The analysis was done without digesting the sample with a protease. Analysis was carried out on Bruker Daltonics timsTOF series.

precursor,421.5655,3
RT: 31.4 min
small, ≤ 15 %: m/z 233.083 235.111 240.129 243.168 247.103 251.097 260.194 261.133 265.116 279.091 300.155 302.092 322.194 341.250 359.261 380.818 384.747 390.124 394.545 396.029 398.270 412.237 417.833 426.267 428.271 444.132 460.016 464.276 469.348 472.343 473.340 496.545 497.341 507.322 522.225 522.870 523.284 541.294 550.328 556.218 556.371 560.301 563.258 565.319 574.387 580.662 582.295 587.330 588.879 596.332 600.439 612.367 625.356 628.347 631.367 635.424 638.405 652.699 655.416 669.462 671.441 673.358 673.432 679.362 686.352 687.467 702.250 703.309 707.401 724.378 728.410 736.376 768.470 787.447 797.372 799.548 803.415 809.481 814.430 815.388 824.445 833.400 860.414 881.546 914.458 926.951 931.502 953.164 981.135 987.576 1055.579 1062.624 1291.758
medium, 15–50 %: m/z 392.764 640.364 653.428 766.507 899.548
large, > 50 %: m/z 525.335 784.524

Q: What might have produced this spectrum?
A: AEYDPSKLVKL
Confidence: 99%

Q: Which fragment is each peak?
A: {"243.168": "y2-NH3+", "260.194": "y2+", "341.250": "y3-H2O+", "359.261": "y3+", "392.764": "y7++", "426.267": "int. PSKL", "469.348": "int. KLVK", "472.343": "y4+", "473.340": "y4+ 13C", "525.335": "int. PSKLV", "587.330": "y10-H2O++", "596.332": "y10++", "600.439": "y5+", "653.428": "int. PSKLVK", "669.462": "y6-H2O+", "687.467": "y6+", "766.507": "y7-H2O+", "784.524": "y7+", "881.546": "y8-H2O+", "899.548": "y8+", "1062.624": "y9+"}

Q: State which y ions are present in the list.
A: y2, y3, y4, y5, y6, y7, y8, y9 and y10.

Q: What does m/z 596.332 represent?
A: At m/z 596.332 the ion is y10++, which denotes the last 10 residues (EYDPSKLVKL), charge 2+.

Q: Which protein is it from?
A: Baculoviral IAP repeat-containing protein 1 (NAIP, Q13075), residues 1140 to 1150.

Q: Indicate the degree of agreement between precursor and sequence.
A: From the calculated m/z, 421.5712, an error of -13.5 ppm follows.